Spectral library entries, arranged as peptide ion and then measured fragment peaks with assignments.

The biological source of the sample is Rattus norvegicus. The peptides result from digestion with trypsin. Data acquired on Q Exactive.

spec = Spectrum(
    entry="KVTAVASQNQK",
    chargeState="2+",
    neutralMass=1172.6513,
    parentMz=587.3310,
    mz=[129.102,130.086,147.113,173.091,175.118,183.150,200.176,210.159,216.097,228.171,258.144,301.142,329.215,331.849,340.354,343.195,355.165,386.699,389.214,400.254,500.248,517.272,578.720,604.303,658.326,675.345,774.411,845.436,928.498,929.465,946.495,1045.562,1195.291],
    intensity=[100,3,10,3,4,14,3,3,3,8,6,2,3,2,2,2,2,2,11,2,4,2,2,14,2,22,14,9,2,3,45,10,3],
    label=["y1-H2O","y1-NH3","y1","internal TA","","","a2","b2-H2O","internal SQ","b2","y2-NH3","","b3","","","internal TAVA","","","y3","b4","y4-NH3","y4","","y5","","y6","y7","y8","","y9-NH3","y9","y10",""]
)
How sure: 99%

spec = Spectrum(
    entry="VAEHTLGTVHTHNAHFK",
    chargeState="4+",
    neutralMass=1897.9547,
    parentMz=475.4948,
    mz=[120.080,129.102,130.086,143.118,147.113,156.077,171.112,173.091,187.143,215.139,221.104,239.115,244.167,249.098,260.198,261.201,267.109,285.132,294.181,320.136,323.146,338.148,350.143,421.180,431.241,439.195,496.249,534.266,561.252,616.316,624.808,707.483,731.879,753.380,791.401,854.432,991.493],
    intensity=[50,74,37,56,71,17,30,30,45,32,28,63,16,29,17,25,47,18,100,24,23,57,24,15,33,33,24,23,24,47,19,27,19,50,30,42,25],
    label=["imm F","y1-H2O","y1-NH3","a2","y1","","b2","","internal TL-CO","internal TL","internal HT-H2O","internal HT","","internal EH-H2O","","","internal EH","internal HF","y2","internal AEH-H2O","internal HNA","internal AEH","","","y3","internal AEHT","y8²⁺","","","y5","y11²⁺","","y13²⁺","y6","b8-H2O","y7","y8"]
)
How sure: 99%

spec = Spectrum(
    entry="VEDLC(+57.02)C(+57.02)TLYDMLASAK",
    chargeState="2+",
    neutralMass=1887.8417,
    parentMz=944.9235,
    mz=[120.080,129.103,130.086,133.043,136.075,147.113,159.093,175.118,179.048,183.150,199.108,201.123,211.142,216.097,227.103,228.133,229.120,245.130,283.147,305.184,339.166,344.144,360.158,376.219,389.150,441.143,461.832,489.298,620.345,629.354,639.250,670.381,679.345,694.390,763.347,827.514,898.437,955.570,973.530,1011.523,1106.583,1112.544,1272.597,1326.998],
    intensity=[76,40,19,20,91,46,12,53,15,12,19,71,15,10,25,14,56,15,14,44,12,100,12,43,14,12,14,13,25,11,15,39,12,13,12,16,42,12,14,19,14,15,49,14],
    label=["","y1-H2O","y1-NH3","imm C(cam)","imm Y","y1","","","","","","a2","","","","","b2","internal ML","","y3","","b3","internal DML","y4","internal DLC(+57.02)","","","y5","y6","","","","","","","","y8","","","y9","","","y11",""]
)
How sure: 99%

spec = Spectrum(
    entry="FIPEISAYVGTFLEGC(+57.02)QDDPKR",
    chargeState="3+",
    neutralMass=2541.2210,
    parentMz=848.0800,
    mz=[120.080,129.102,136.075,175.118,199.108,227.102,233.163,261.160,322.140,340.187,367.163,400.269,401.268,421.204,427.223,480.243,498.256,515.286,633.326,661.316,760.402,761.841,900.460,918.437,975.430,1028.491,1104.486,1105.464,1217.550,1364.645,1522.705,1621.769],
    intensity=[77,8,21,27,39,100,77,18,13,33,9,91,14,11,11,14,13,15,10,23,10,9,11,11,56,9,37,16,26,13,36,13],
    label=["imm F","","imm Y","y1","internal PE-CO","internal PE","a2","b2","internal SAY","internal IPE","","y3","","","","","internal PEISA","y4","","internal PEISAY","","y13²⁺","","","y8","y18²⁺","y9","","y10","y11","y13","y14"]
)
How sure: 99%

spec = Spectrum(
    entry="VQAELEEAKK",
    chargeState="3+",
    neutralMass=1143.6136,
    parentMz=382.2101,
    mz=[120.080,129.102,130.065,130.086,136.075,147.113,155.081,158.092,173.092,173.128,175.118,183.076,197.129,200.138,201.086,211.107,215.141,228.135,243.135,258.143,271.152,272.173,275.208,288.203,312.117,329.192,332.193,346.243,429.248,460.234,466.243,470.268,475.290,563.286,579.327,586.268,604.330,632.281,650.277,717.410],
    intensity=[26,100,10,26,24,46,25,7,21,22,42,9,26,16,20,7,11,16,7,10,8,8,12,9,5,18,7,13,15,16,9,7,15,15,8,8,19,28,24,20],
    label=["","y1-H2O","","y1-NH3","","y1","","","","","","","","a2","","b2-NH3","","b2","","","","","y2","","","","","y3","","","","","y4","","","","y5","","","y6"]
)
How sure: 99%

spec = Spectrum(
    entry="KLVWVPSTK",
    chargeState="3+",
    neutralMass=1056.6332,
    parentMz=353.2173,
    mz=[120.080,129.102,130.065,130.086,132.081,136.075,139.086,147.113,157.097,159.090,167.082,170.059,183.149,184.112,185.093,187.087,196.111,204.134,216.625,230.149,233.163,248.161,260.197,268.127,270.159,286.153,317.216,323.245,335.195,341.255,345.177,414.231,428.254,432.242,446.265,499.336,527.338,557.300,559.342,593.333],
    intensity=[98,78,52,33,15,13,17,65,11,34,19,11,15,39,12,12,14,20,22,17,26,46,14,22,31,14,16,15,57,17,14,15,18,100,26,17,44,17,15,11],
    label=["","y1-H2O","","y1-NH3","","","","y1","internal PS-CO","imm W","internal PS-H2O","","","","internal PS","","","","y4²⁺","y2-H2O","","y2","","","","internal VW","","b3-H2O","y3","b3","","y4-H2O","","y4","","a4","b4","","",""]
)
How sure: 99%